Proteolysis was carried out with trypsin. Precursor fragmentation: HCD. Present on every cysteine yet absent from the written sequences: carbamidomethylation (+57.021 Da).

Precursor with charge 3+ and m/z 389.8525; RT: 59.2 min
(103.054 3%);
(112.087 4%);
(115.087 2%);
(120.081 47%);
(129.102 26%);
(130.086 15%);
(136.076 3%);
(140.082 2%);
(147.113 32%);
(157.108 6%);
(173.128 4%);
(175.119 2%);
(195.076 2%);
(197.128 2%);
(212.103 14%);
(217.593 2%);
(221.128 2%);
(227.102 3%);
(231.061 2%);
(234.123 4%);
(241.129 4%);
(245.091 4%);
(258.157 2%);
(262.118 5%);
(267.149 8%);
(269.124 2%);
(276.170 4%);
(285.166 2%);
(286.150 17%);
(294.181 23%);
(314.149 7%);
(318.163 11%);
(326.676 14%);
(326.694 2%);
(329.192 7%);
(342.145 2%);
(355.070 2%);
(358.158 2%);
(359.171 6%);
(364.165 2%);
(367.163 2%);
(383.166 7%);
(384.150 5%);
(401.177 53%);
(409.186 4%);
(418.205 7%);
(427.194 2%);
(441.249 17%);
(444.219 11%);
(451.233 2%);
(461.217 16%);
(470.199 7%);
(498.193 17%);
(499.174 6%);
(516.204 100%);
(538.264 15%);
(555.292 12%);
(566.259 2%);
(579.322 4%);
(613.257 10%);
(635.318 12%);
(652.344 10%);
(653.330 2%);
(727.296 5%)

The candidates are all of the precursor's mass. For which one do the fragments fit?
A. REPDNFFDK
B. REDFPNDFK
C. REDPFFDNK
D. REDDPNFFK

Final answer: D, REDDPNFFK. Matched b and y ions stand at 2 for A, 4 for B, 3 for C and 12 for D.

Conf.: secure, 99%
Fragment ions: {"112.087": "R-NH3 immonium", "120.081": "F immonium", "129.102": "y1-H2O", "130.086": "y1-NH3", "147.113": "y1", "212.103": "internal PN", "221.128": "y3++", "231.061": "internal DD", "234.123": "internal NF-CO", "258.157": "a2", "262.118": "internal NF", "269.124": "b2-NH3", "276.170": "y2-H2O", "286.150": "b2", "294.181": "y2", "318.163": "y5-NH3++", "326.676": "y5++", "359.171": "internal PNF", "383.166": "b3-H2O", "384.150": "b3-NH3", "401.177": "b3", "409.186": "internal NFF", "441.249": "y3", "498.193": "b4-H2O", "499.174": "b4-NH3", "516.204": "b4", "538.264": "y4-NH3", "555.292": "y4", "613.257": "b5", "635.318": "y5-NH3", "652.344": "y5", "727.296": "b6"}